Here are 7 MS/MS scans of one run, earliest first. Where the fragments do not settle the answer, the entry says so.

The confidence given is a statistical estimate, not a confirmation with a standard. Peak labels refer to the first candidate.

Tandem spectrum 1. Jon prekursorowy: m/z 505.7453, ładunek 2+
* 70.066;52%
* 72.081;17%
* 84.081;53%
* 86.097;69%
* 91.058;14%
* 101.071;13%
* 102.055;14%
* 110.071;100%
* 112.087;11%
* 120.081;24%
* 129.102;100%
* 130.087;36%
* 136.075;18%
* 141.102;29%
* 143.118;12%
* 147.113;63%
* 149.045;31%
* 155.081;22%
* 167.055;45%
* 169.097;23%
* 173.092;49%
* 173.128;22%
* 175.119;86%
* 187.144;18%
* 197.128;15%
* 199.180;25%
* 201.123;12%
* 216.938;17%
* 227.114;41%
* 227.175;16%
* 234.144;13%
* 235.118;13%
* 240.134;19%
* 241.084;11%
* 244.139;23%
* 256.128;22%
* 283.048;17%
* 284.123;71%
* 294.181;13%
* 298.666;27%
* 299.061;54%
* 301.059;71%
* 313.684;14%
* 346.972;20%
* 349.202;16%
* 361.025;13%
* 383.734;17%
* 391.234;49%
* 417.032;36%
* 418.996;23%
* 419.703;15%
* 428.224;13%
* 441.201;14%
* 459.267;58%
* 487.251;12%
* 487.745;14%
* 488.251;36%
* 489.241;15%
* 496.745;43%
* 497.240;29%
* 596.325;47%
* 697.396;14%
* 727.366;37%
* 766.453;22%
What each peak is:
* 175.12 = y1 +R
* 459.27 = y4 +GVQ
* 596.33 = y5 +H
* 298.67 = y5 2+
* 727.37 = y6 +M
* 284.12 = b2 +(+26.02)-EQ
* 419.70 = y7-NH3 2+
* 256.13 = a2
* 496.75 = parent-H2O 2+
* 72.08 = Imm-V
* 101.07 = Imm-Q
* 102.06 = Imm-E
* 110.07 = Imm-H
* 112.09 = Imm-R-NH3
First choice: (+26.02)-EQMHGVQR
Chance of being right: 0.80
Also possible: none

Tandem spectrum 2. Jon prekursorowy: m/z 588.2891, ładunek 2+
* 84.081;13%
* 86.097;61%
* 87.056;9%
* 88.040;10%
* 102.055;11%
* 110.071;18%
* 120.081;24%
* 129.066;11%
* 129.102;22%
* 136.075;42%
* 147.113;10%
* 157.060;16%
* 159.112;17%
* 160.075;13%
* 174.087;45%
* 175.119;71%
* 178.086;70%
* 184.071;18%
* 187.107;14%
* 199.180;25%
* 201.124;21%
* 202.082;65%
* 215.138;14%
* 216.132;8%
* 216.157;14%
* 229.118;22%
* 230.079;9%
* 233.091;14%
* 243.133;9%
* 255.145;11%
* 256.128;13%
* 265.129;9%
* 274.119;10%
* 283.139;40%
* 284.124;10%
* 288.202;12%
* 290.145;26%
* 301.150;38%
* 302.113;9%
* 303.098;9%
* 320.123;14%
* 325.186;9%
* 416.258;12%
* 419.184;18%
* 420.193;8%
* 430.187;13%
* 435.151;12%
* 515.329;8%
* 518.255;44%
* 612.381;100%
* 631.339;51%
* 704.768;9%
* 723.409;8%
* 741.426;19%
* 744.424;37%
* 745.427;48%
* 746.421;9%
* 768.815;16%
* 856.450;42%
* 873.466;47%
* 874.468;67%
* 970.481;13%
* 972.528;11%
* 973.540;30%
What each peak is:
* 175.12 = y1 +R
* 288.20 = y2 +I
* 416.26 = y3 +Q
* 515.33 = y4 +V
* 612.38 = y5 +P
* 741.43 = y6 +E
* 856.45 = y7 +D
* 320.12 = b2 +(+42.01)-YN
* 435.15 = b3 +D
* 723.41 = y6-H2O
* 302.11 = b2-H2O
* 303.10 = b2-NH3
* 178.09 = a1
* 325.19 = int. PVQ
* 86.10 = Imm-L/I
* 87.06 = Imm-N
* 88.04 = Imm-D
* 102.06 = Imm-E
* 136.08 = Imm-Y
First choice: (+42.01)-YNDEPVQIR
Chance of being right: 0.85
Also possible: none
Theoretical neutral mass: 1174.5619 Da; Precursor mass error: +1.5 ppm; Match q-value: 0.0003; Order not fixed by the main ion series: Y1-N2

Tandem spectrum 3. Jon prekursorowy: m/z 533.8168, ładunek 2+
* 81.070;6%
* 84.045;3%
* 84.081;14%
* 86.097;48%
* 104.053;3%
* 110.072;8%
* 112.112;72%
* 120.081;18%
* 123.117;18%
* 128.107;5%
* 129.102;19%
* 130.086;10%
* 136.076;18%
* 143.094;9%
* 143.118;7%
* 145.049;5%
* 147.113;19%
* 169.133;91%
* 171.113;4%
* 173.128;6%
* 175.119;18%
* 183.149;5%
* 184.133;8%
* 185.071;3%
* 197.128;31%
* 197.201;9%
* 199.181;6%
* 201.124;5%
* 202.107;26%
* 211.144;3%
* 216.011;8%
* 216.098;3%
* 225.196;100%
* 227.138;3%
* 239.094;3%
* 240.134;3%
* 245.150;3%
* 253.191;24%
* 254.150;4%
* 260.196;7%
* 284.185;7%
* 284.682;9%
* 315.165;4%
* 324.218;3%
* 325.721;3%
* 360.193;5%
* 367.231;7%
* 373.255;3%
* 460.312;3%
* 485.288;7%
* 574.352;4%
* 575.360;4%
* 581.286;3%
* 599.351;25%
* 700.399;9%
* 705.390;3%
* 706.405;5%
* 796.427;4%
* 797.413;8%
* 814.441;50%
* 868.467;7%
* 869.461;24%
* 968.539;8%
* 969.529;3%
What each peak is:
* 175.12 = y1 +R
* 373.26 = y3 +VV
* 599.35 = y5 +PE
* 700.40 = y6 +T
* 814.44 = y7 +N
* 253.19 = b2 +(+26.02)-II
* 367.23 = b3 +N
* 796.43 = y7-H2O
* 797.41 = y7-NH3
* 112.11 = a1
* 225.20 = a2
* 216.10 = int. NT
* 84.05 = Imm-E-H2O
* 86.10 = Imm-L/I
First choice: (+26.02)-IINTPEVVR
Chance of being right: 0.75
Also possible: none

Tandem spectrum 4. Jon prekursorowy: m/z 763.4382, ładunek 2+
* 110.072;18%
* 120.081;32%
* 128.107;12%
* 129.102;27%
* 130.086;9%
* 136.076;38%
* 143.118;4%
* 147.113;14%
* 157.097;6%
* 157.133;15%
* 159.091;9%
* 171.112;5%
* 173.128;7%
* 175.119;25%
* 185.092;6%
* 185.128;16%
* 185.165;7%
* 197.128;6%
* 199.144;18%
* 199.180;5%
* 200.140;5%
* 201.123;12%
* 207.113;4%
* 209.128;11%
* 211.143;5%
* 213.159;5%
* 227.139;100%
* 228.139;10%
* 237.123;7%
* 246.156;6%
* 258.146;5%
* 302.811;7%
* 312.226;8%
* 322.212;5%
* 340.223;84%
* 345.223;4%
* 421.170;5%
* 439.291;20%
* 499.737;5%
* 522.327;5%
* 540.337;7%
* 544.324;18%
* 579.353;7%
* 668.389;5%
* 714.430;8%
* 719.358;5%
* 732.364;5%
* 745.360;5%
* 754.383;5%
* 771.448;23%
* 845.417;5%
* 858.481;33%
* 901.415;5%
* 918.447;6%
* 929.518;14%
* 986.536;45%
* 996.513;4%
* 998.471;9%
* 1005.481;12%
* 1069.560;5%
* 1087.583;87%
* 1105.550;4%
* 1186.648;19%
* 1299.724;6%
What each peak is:
* 175.12 = y1 +R
* 246.16 = y2 +A
* 345.22 = y3 +V
* 544.32 = y6 +GAA
* 714.43 = y8 +GI
* 771.45 = y9 +G
* 858.48 = y10 +S
* 929.52 = y11 +A
* 986.54 = y12 +G
* 1087.58 = y13 +T
* 1186.65 = y14 +V
* 1299.72 = y15 +L
* 227.14 = b2 +(+42.01)-LA
* 340.22 = b3 +L
* 439.29 = b4 +V
* 540.34 = b5 +T
* 668.39 = b7 +GA
* 1069.56 = y13-H2O
* 209.13 = b2-H2O
* 322.21 = b3-H2O
* 522.33 = b5-H2O
* 579.35 = b6-H2O
* 128.11 = a1
* 199.14 = a2
* 312.23 = a3
* 143.12 = int. GI-CO
* 157.13 = int. AL-CO
* 171.11 = int. GI
* 173.13 = int. VT-CO
* 185.13 = int. AL
* 185.17 = int. LV-CO
* 201.12 = int. VT
* 213.16 = int. LV
* 258.15 = int. VTG
First choice: (+42.01)-LALVTGASGGIGAAVAR
Chance of being right: 0.80
Also possible: none

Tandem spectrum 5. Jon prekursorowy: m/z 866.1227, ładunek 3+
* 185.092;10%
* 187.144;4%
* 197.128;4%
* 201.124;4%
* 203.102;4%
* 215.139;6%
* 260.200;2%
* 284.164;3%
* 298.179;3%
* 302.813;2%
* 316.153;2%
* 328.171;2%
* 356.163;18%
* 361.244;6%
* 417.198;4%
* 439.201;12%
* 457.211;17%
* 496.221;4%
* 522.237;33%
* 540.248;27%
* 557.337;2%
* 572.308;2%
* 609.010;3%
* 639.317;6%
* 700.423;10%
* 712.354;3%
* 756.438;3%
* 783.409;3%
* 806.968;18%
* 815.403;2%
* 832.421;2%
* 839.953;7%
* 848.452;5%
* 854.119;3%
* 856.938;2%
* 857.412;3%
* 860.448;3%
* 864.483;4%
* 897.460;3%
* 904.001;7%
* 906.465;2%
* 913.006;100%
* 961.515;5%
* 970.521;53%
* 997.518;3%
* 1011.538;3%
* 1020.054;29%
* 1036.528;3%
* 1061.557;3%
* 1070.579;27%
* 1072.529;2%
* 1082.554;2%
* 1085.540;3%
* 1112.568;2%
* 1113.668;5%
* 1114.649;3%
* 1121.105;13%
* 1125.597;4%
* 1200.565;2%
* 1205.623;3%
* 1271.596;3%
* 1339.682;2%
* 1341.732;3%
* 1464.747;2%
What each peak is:
* 260.20 = y2 +LK
* 361.24 = y3 +T
* 700.42 = y6 +PLE
* 1113.67 = y9 +RKE
* 557.34 = y9 2+
* 756.44 = y13 2+
* 806.97 = y14 2+ +T
* 864.48 = y15 2+ +D
* 913.01 = y16 2+ +P
* 970.52 = y17 2+ +D
* 1020.05 = y18 2+ +V
* 1070.58 = y19 2+ +T
* 1121.11 = y20 2+ +T
* 356.16 = b3 +C(+39.99)VL
* 457.21 = b4 +T
* 904.00 = y16-H2O 2+
* 961.52 = y17-H2O 2+
* 1011.54 = y18-NH3 2+
* 439.20 = b4-H2O
* 540.25 = b5-H2O
* 639.32 = b6-H2O
* 328.17 = a3
* 860.45 = parent-NH3 3+
* 185.09 = int. TT-H2O
* 187.14 = int. LT-CO
* 197.13 = int. LT-H2O
* 201.12 = int. TV
* 203.10 = int. TT
* 215.14 = int. LT
* 316.15 = int. TVD
* 417.20 = int. TTVD
First choice: C(+39.99)VLTTVDPDTGIIDRKEPLETLK
Chance of being right: 0.70
Also possible: none

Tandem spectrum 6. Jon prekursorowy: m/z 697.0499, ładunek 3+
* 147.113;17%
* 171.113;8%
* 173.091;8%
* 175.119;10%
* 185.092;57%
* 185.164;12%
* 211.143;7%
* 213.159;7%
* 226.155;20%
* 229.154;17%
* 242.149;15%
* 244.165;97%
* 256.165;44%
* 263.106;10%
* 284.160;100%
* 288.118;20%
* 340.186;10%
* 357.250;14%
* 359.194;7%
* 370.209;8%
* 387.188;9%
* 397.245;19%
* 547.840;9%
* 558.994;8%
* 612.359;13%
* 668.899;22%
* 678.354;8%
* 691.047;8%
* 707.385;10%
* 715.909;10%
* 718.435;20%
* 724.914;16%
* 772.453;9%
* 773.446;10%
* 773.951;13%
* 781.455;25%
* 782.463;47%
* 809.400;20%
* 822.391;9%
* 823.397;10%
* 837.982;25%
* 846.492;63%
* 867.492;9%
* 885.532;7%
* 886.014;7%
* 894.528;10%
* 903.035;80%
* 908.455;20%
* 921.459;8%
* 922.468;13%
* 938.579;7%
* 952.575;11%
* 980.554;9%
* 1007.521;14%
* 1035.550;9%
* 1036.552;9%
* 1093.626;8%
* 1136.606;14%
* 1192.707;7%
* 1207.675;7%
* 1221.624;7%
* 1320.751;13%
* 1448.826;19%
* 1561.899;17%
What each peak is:
* 147.11 = y1 +K
* 718.44 = y7
* 1320.75 = y13
* 1448.83 = y14 +K
* 724.91 = y14 2+
* 773.45 = y15 2+ +P
* 980.55 = y19 2+
* 715.91 = y14-H2O 2+
* 691.05 = parent-NH3 3+
* 773.95 = y15 2+ 13C
First choice: QASQQPKGIMGMLISKAATK as its M+1 isotope
Chance of being right: 0.45
Also possible: none

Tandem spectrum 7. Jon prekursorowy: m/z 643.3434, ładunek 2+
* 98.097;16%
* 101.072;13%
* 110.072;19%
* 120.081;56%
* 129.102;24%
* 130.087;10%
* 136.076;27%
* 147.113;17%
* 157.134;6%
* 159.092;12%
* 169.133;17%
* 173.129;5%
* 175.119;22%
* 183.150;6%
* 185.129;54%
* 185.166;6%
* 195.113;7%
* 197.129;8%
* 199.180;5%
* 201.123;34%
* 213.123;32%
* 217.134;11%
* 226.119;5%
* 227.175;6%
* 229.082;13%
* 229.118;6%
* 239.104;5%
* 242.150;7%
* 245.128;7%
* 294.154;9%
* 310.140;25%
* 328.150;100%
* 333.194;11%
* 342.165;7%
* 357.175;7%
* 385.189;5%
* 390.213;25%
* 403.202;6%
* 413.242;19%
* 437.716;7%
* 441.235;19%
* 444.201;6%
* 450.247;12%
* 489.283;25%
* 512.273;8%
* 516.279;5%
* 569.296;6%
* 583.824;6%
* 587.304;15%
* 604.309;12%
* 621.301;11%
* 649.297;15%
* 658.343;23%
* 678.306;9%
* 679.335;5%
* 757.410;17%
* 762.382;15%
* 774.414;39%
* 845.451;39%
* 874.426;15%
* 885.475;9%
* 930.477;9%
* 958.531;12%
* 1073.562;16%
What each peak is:
* 147.11 = y1 +K
* 333.19 = y2 +W
* 390.21 = y3 +G
* 489.28 = y4 +V
* 604.31 = y5 +D
* 774.41 = y7 +GL
* 845.45 = y8 +A
* 958.53 = y9 +L
* 1073.56 = y10 +D
* 213.12 = b2 +(+26.02)-VS
* 328.15 = b3 +D
* 441.24 = b4 +L
* 512.27 = b5 +A
* 569.30 = b6 +G
* 129.10 = y1-H2O
* 130.09 = y1-NH3
* 195.11 = b2-H2O
* 310.14 = b3-H2O
* 98.10 = a1
* 185.13 = a2
* 413.24 = a4
* 201.12 = int. DL-CO
* 229.12 = int. DL
* 242.15 = int. LAG
* 357.18 = int. DLAG
* 159.09 = Imm-W
First choice: (+26.02)-VSDLAGLDVGWK
Chance of being right: 0.85
Also possible: none
Theoretical neutral mass: 1284.6714 Da; Precursor mass error: +0.7 ppm; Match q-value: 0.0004; Order not fixed by the main ion series: V1-S2

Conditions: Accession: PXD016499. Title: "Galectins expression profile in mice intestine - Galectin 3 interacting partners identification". This sample is of Mus musculus origin. Jejunum enterocyte lysates (Triton X-100/NP40); lactose-agarose pull-down with on-bead trypsin/LysC digestion, or Gal3-His Ni-NTA pull-down, SDS-PAGE band, in-gel digestion, StageTip desalting; nanoLC-MS/MS on Q Exactive HF-X or Orbitrap Fusion. The sample: strain: C57BL/6; material: jejunum enterocytes. The proteins were cleaved with trypsin. Note that fragmentation was by HCD.